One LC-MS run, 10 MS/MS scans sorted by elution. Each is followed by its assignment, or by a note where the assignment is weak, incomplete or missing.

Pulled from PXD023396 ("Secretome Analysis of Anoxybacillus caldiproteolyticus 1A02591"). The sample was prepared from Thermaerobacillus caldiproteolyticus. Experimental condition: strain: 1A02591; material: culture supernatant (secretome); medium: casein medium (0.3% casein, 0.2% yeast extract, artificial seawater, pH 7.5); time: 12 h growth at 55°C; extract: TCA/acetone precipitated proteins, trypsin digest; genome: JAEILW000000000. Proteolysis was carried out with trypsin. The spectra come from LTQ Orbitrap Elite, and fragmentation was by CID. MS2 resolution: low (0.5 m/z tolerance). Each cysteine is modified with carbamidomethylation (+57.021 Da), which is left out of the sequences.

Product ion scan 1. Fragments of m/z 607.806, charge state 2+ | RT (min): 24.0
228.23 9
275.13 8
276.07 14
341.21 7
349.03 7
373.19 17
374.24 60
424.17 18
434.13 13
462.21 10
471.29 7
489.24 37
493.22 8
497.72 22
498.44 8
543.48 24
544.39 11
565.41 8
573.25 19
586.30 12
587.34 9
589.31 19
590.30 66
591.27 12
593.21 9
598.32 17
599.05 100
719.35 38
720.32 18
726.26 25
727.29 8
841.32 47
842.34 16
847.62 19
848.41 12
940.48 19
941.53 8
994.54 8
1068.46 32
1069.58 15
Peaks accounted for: 275.13 (y2), 374.24 (y3), 489.24 (y4), 719.35 (y6), 424.17 (y7^2), 994.54 (y8), 497.72 (y8^2), 726.26 (b6), 841.32 (b7), 940.48 (b8), 1068.46 (b9), 471.29 (y4-18), 586.30 (y5-18), 593.21 (b5-18), 599.05 (p-18^2), 720.32 (y6 13C), 727.29 (b6 13C), 842.34 (b7 13C), 941.53 (b8 13C), 1069.58 (b9 13C)
What it could be: {"GYFKDN(deam)DVKK": 0.99}
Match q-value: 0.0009

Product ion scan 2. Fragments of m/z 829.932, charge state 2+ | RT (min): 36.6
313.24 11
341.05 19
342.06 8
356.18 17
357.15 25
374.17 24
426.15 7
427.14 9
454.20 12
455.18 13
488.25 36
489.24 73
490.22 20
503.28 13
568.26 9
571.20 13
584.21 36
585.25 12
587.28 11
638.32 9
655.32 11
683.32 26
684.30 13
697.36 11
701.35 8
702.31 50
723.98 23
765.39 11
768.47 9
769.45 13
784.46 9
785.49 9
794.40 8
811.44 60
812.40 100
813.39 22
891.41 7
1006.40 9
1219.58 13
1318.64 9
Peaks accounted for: 891.41 (y8), 1006.40 (y9), 1219.58 (y11), 1318.64 (y12), 723.98 (y13^2), 341.05 (b3), 768.47 (b7), 313.24 (a3)
What it could be: {"IVKVNVDEN(deam)QETAAK": 0.30, "IVKVNVDENQ(deam)ETAAK": 0.10}
The site of the modification is ambiguous.

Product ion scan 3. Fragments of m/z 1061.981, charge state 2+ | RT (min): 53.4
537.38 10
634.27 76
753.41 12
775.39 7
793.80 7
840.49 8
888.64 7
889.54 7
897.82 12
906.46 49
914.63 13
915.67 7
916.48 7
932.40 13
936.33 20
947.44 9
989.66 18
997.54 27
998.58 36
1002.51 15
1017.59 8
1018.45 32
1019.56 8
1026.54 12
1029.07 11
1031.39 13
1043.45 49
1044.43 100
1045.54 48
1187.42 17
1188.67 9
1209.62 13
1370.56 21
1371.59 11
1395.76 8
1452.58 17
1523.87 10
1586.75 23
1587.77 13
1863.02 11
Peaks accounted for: 537.38 (y4), 775.39 (y6), 947.44 (y8), 1209.62 (y10), 1395.76 (y12), 1452.58 (y13), 1523.87 (y14), 897.82 (y17^2), 1026.54 (y19^2), 914.63 (b10), 1586.75 (b16), 793.80 (b16^2), 1863.02 (b18), 753.41 (y14-18^2), 1017.59 (y19-18^2), 915.67 (b10 13C), 1587.77 (b16 13C)
What it could be: {"AKEAEAAGADYVGDTDYINK with a sodium ion in place of a proton (+21.982 Da); the site is not settled": 0.90}

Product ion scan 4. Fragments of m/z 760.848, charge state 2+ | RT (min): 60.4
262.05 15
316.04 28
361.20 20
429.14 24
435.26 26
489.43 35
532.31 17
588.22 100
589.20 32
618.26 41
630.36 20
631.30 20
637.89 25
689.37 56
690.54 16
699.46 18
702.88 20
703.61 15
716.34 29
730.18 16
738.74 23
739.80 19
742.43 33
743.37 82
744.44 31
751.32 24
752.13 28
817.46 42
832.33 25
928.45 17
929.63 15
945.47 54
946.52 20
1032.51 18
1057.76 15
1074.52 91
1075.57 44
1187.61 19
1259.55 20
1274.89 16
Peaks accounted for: 262.05 (y2), 361.20 (y3), 489.43 (y4), 618.26 (y5), 689.37 (y6), 817.46 (y7), 945.47 (y8), 1074.52 (y9), 1187.61 (y10), 637.89 (y11^2), 703.61 (y12^2), 832.33 (b7), 1032.51 (b9), 1259.55 (b11), 928.45 (y8-17), 316.04 (b3-18), 429.14 (b4-18), 752.13 (p-18^2), 690.54 (y6 13C), 946.52 (y8 13C), 1075.57 (y9 13C)
What it could be: {"N(deam)MSIEQQAEQVDK": 0.99}

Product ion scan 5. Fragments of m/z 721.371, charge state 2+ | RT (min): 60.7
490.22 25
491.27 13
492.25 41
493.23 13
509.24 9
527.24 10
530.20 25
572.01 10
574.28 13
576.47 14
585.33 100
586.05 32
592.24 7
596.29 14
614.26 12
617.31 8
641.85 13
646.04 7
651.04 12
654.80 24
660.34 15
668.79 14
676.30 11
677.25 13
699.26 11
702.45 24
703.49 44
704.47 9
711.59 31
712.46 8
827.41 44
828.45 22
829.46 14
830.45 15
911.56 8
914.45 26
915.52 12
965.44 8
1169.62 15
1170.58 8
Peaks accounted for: 530.20 (y4), 617.31 (y5), 827.41 (y7), 914.45 (y8), 1169.62 (y11), 585.33 (y11^2), 641.85 (y12^2), 527.24 (b6), 614.26 (b7), 911.56 (b10), 509.24 (b6-18), 596.29 (b7-18), 711.59 (p-18^2), 828.45 (y7 13C), 915.52 (y8 13C), 1170.58 (y11 13C)
What it could be: {"GTLPSASPLSPEER selected as M+1": 0.99}
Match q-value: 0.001

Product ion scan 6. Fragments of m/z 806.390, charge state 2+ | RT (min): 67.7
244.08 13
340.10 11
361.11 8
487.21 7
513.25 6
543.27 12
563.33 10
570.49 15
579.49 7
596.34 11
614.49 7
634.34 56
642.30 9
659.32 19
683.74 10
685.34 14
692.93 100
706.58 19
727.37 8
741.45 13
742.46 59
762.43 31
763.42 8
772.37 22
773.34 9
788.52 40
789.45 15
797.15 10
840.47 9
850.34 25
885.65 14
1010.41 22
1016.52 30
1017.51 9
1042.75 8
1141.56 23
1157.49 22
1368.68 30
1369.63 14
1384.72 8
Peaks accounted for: 244.08 (y2), 513.25 (y5), 570.49 (y6), 685.34 (y7), 772.37 (y8), 885.65 (y9), 1016.52 (y10), 1384.72 (y14), 692.93 (y14^2), 596.34 (b6), 727.37 (b7), 840.47 (b8), 1368.68 (b14), 579.49 (b6-17), 773.34 (y8 13C), 1017.51 (y10 13C), 1369.63 (b14 13C)
What it could be: {"LNPDGVMLSN(deam)GPGDPK": 0.99}
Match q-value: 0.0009

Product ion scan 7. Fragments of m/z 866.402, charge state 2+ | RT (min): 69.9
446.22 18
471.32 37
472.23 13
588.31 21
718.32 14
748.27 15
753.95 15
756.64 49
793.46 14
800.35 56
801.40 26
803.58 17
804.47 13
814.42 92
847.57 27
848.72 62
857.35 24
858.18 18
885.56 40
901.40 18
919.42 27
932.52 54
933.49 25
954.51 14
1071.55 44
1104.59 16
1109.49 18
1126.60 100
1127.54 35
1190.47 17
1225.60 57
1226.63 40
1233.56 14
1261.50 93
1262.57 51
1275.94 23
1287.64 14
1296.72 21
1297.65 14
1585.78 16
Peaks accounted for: 471.32 (y4), 803.58 (y8), 932.52 (y9), 1126.60 (y11), 1225.60 (y12), 1296.72 (y13), 756.64 (y15^2), 800.35 (b8), 1190.47 (b12), 1261.50 (b13), 1585.78 (b16), 1109.49 (y11-17), 588.31 (b6-18), 901.40 (a9), 1233.56 (a13), 857.35 (p-18^2), 472.23 (y4 13C), 801.40 (b8 13C), 933.49 (y9 13C), 1127.54 (y11 13C), 1226.63 (y12 13C), 1262.57 (b13 13C), 1297.65 (y13 13C)
What it could be: {"GYNTAVGDEGGFAPNLK with a sodium ion in place of a proton (+21.982 Da); the site is not settled": 0.90}

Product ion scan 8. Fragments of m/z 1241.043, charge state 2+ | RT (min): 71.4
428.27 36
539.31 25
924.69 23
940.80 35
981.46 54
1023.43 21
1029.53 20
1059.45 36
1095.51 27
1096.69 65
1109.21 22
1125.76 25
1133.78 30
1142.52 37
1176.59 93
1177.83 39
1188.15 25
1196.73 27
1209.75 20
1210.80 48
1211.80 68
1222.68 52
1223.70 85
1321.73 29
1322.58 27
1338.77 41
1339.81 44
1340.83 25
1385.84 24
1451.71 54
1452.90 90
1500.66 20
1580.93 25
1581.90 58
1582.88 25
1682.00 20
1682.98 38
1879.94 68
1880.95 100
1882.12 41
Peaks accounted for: 428.27 (y4), 924.69 (y8), 981.46 (y9), 1096.69 (y10), 1211.80 (y11), 1339.81 (y12), 1452.90 (y13), 1581.90 (y14), 1682.98 (y15), 1880.95 (y17), 1029.53 (b10), 1142.52 (b11), 1385.84 (b13), 1500.66 (b14), 1321.73 (y12-18), 1196.73 (y22-18^2), 1125.76 (b11-17), 1322.58 (y12-18 13C), 1340.83 (y12 13C), 1582.88 (y14 13C), 1882.12 (y17 13C)
What it could be: {"ADENGNPTTELQDN(deam)GGYFEPSPK": 0.80, "ADENGNPTTELQDNGGYFEPSPK selected as M+1": 0.05}
A deamidated peptide is hard to tell from a heavier isotope of the unmodified one.

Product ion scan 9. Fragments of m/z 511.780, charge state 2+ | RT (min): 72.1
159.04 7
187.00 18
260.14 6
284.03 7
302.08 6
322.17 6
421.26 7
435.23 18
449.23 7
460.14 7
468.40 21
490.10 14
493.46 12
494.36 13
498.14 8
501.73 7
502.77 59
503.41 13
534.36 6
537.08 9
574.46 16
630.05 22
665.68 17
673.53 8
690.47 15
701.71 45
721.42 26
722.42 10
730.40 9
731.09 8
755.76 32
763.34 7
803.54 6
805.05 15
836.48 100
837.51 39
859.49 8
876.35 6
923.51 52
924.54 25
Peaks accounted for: 260.14 (y2), 574.46 (y5), 721.42 (y6), 836.48 (y7), 923.51 (y8), 187.00 (b2), 302.08 (b3), 449.23 (b4), 763.34 (b7), 876.35 (b8), 284.03 (b3-18), 859.49 (b8-17), 159.04 (a2), 421.26 (a4), 502.77 (p-18^2), 722.42 (y6 13C), 837.51 (y7 13C), 924.54 (y8 13C)
What it could be: {"VSDFNSILK": 0.99}
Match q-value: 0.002

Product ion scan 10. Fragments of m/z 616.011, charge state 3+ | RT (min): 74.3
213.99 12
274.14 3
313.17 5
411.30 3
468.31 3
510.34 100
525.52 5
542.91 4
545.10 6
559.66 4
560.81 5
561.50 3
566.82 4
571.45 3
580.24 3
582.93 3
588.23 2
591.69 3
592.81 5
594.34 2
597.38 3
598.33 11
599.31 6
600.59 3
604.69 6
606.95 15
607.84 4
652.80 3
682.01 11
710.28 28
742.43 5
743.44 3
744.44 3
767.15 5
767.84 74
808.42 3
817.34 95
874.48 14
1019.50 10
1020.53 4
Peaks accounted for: 742.43 (y8), 525.52 (y11^2), 560.81 (y12^2), 652.80 (y14^2), 710.28 (y16^2), 767.84 (y17^2), 817.34 (y18^2), 213.99 (b2), 313.17 (b3), 743.44 (y8 13C)
What it could be: {"VNVN(deam)GGAIALGHPLGATGVK": 0.55}